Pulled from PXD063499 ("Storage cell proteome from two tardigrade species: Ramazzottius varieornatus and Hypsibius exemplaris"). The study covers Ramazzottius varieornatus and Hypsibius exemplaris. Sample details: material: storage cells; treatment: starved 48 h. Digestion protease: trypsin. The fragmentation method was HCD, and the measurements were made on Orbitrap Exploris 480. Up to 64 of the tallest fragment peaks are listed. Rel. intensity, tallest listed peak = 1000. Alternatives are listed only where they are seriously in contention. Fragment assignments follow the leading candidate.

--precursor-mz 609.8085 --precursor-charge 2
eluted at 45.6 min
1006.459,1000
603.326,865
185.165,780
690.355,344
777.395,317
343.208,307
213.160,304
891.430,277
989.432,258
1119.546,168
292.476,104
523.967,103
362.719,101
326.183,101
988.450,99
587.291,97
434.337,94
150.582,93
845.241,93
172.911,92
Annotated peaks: 343.208 -> y3, 603.326 -> y5, 690.355 -> y6, 777.395 -> y7, 891.430 -> y8, 1006.459 -> y9, 1119.546 -> y10, 213.160 -> b2, 326.183 -> y3-NH3, 988.450 -> y9-H2O, 989.432 -> y9-NH3, 185.165 -> a2
Peptide call: VLDNSSPYPAR
Confidence in the match: confident
Also possible: -
Formula: C53H83N15O18
Theoretical neutral mass: 1217.6041 Da
Protein's organism: Hypsibius exemplaris
Observed mass: 1217.602 Da
Residues whose order the peaks leave open: P7-Y8, P9-R11